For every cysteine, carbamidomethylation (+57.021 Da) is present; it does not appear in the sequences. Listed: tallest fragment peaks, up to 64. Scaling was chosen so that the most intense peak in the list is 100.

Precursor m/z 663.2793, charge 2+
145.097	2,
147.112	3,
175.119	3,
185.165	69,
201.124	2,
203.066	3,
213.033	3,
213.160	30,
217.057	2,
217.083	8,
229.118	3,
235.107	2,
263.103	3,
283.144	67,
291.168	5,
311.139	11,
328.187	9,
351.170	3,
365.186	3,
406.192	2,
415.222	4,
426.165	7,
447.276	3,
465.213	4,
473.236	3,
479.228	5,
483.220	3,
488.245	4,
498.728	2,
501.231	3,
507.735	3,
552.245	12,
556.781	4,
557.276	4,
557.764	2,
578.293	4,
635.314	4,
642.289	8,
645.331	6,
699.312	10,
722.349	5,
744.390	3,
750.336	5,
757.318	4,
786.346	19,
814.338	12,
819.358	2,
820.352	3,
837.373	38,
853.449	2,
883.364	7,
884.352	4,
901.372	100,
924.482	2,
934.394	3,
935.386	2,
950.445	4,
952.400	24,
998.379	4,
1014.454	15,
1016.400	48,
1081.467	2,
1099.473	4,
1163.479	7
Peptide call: YFNSGDYNM[+15.9949]AK
Posterior probability: 0.99
Modified residues: oxidation on M9 | Theoretical neutral mass: 1324.5394 Da | Error: +3.5 ppm | Protein match: cAMP-regulated phosphoprotein 19 (LOC112445950, A0A3Q1NDP8) | Position in protein: 59-69 | Species: Bos taurus | Observed mass: 1324.544 Da
Matched peaks:
147.11: y1
365.19: y3
479.23: y4
642.29: y5
757.32: y6
814.34: y7
901.37: y8
311.14: b2
201.12: y2-NH3
578.29: y5-CH4SO
750.34: y7-CH4SO
837.37: y8-CH4SO
883.36: y8-H2O
884.35: y8-NH3
998.38: y9-NH3
283.14: a2

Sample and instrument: Source organism: Bos taurus. The peptides come from proteins digested with trypsin. Spectra were recorded on Q Exactive HF using HCD fragmentation.